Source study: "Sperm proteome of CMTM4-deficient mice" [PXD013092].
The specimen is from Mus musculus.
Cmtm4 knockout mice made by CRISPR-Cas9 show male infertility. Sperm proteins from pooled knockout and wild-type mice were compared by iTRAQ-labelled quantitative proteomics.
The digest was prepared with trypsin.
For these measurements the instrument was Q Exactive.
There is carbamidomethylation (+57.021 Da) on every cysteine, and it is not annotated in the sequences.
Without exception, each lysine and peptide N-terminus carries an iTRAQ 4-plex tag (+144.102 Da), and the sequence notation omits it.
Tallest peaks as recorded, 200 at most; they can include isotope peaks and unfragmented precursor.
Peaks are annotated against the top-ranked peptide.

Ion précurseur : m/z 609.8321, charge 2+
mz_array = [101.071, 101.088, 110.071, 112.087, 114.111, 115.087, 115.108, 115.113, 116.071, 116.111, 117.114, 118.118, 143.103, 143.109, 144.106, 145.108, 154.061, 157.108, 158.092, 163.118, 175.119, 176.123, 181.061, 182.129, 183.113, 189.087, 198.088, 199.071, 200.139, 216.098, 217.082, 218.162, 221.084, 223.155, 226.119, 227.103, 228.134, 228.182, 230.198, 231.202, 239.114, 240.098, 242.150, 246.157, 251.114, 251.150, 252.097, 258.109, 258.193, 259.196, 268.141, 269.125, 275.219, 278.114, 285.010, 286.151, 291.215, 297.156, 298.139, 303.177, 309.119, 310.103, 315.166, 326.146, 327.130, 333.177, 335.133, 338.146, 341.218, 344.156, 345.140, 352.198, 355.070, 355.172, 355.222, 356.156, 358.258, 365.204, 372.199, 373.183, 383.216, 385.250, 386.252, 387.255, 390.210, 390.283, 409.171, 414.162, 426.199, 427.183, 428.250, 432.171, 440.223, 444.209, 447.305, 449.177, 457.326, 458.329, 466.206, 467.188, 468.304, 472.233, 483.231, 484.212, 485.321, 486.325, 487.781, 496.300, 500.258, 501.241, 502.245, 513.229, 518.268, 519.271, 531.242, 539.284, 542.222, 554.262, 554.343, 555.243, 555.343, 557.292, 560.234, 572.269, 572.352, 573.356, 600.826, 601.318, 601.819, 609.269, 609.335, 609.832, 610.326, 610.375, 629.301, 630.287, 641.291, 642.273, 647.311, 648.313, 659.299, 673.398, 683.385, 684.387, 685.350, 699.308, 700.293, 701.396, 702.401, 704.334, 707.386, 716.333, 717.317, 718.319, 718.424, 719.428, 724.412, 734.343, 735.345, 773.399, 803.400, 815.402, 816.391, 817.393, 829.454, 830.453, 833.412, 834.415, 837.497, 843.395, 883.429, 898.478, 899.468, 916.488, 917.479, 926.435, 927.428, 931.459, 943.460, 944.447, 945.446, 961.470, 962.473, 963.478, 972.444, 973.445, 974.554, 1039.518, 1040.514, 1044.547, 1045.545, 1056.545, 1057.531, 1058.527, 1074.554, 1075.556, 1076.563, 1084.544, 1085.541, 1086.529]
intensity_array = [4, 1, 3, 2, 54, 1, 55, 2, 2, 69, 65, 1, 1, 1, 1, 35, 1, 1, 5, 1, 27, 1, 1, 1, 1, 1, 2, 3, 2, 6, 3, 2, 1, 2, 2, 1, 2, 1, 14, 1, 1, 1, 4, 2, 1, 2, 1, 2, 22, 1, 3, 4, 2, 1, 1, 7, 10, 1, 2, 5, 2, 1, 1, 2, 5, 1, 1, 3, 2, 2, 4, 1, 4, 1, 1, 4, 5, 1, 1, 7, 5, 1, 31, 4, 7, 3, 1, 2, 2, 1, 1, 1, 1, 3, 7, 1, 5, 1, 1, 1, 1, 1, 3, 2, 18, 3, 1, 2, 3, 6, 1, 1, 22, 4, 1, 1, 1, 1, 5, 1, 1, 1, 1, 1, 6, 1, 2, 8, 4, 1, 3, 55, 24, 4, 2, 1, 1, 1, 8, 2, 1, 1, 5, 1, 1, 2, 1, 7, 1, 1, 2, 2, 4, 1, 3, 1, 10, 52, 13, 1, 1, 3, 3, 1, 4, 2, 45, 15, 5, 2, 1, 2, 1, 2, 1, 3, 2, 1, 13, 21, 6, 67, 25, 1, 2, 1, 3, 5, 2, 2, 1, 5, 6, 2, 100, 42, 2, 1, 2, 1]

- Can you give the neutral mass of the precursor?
  With 1.00728 as the proton mass, (m/z − 1.00728) × 2 = 1217.650 Da.

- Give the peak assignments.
    101.071 imm(Q)
  112.087 imm(R-NH3)
  114.111 tag reporter
  115.108 tag reporter
  115.113 tag reporter
  116.111 tag reporter
  117.114 tag reporter
  118.118 tag reporter 13C
  145.108 intact tag
  157.108 y1-H2O
  158.092 y1-NH3
  175.119 y1
  176.123 y1 13C
  189.087 int SE-CO
  198.088 int QS-H2O
  199.071 int SE-H2O
  200.139 int QV-CO
  216.098 int QS
  217.082 int SE
  228.134 int QV
  230.198 a1
  231.202 a1 13C
  240.098 int EQ-H2O
  258.109 int EQ
  258.193 b1
  259.196 b1 13C
  286.151 y2-NH3
  297.156 int QVS-H2O
  303.177 y2
  315.166 int QVS
  326.146 int QSQ-H2O
  327.130 int SEQ-H2O
  344.156 int QSQ
  345.140 int SEQ
  358.258 a2
  372.199 y3-H2O
  373.183 y3-NH3
  386.252 b2
  387.255 b2 13C
  390.210 y3
  432.171 int SEQS
  444.209 int QVSE
  457.326 a3
  458.329 a3 13C
  472.233 y8-H2O++
  485.321 b3
  486.325 b3 13C
  500.258 y4-H2O
  501.241 y4-NH3
  502.245 y4-NH3 13C
  518.268 y4
  519.271 y4 13C
  554.343 b4-H2O
  555.343 b4-H2O 13C
  572.352 b4
  573.356 b4 13C
  600.826 precursor-H2O++
  601.318 precursor-NH3++
  601.819 precursor-NH3++ 13C
  609.832 precursor++
  629.301 y5-H2O
  630.287 y5-NH3
  647.311 y5
  648.313 y5 13C
  673.398 a5
  683.385 b5-H2O
  684.387 b5-H2O 13C
  701.396 b5
  702.401 b5 13C
  716.333 y6-H2O
  717.317 y6-NH3
  718.319 y6-NH3 13C
  734.343 y6
  735.345 y6 13C
  815.402 y7-H2O
  816.391 y7-NH3
  817.393 y7-NH3 13C
  829.454 b6
  830.453 b6 13C
  833.412 y7
  834.415 y7 13C
  898.478 b7-H2O
  899.468 b7-NH3
  916.488 b7
  943.460 y8-H2O
  944.447 y8-NH3
  945.446 y8-NH3 13C
  961.470 y8
  962.473 y8 13C
  963.478 y8 13C2
  1044.547 b8
  1045.545 b8 13C

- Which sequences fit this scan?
  1. LQVSEQSQR - 0.99